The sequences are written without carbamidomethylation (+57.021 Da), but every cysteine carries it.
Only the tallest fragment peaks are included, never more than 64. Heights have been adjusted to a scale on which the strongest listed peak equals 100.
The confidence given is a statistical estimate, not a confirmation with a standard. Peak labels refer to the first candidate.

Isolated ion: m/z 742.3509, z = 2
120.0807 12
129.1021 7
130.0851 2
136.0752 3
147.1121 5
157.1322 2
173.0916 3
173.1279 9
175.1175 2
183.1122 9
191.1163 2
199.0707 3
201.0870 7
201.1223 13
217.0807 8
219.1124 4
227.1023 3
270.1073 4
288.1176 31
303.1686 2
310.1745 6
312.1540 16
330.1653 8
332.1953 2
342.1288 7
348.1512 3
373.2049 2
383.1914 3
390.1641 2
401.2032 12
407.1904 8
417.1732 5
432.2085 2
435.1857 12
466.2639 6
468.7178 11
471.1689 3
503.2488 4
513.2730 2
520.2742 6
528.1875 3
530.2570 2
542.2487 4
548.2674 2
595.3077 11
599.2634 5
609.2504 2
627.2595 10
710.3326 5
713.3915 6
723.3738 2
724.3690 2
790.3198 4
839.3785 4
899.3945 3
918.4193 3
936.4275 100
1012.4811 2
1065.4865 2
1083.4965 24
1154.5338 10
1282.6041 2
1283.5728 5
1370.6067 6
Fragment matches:
  147.1121 y_1 +K
  310.1745 y_2 +Y
  466.2639 y_4 +GV
  595.3077 y_5 +E
  710.3326 y_6 +D
  839.3785 y_7 +E
  936.4275 y_8 +P
  468.7178 y_8++
  1083.4965 y_9 +F
  542.2487 y_9++
  1154.5338 y_10 +A
  1283.5728 y_11 +E
  1370.6067 y_12 +S
  201.1223 b_2 +IS
  330.1653 b_3 +E
  401.2032 b_4 +A
  548.2674 b_5 +F
  129.1021 y_1-H2O
  130.0851 y_1-NH3
  918.4193 y_8-H2O
  1065.4865 y_9-H2O
  183.1122 b_2-H2O
  312.1540 b_3-H2O
  383.1914 b_4-H2O
  530.2570 b_5-H2O
  173.1279 a_2
  373.2049 a_4
  520.2742 a_5
  173.0916 EA-CO internal
  191.1163 AF-CO internal
  199.0707 SE-H2O internal
  201.0870 EA internal
  217.0807 SE internal
  219.1124 AF internal
  227.1023 PE internal
  270.1073 SEA-H2O internal
  288.1176 SEA internal
  342.1288 PED internal
  348.1512 EAF internal
  435.1857 SEAF internal
  471.1689 PEDE internal
  627.2595 PEDEGV internal
  120.0807 F immonium
  136.0752 Y immonium
ID: ISEAFPEDEGVYK (0.99)
Calculated mass: 1482.6878 Da | Precursor mass error: -0.4 ppm | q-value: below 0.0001 | Precursor neutral mass: 1482.687 Da | Order not fixed by the main ion series: G10-V11

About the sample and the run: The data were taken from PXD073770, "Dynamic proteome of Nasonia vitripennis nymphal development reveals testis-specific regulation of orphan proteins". Organism: Nasonia vitripennis. The sample was digested using trypsin. The data come from Q Exactive HF.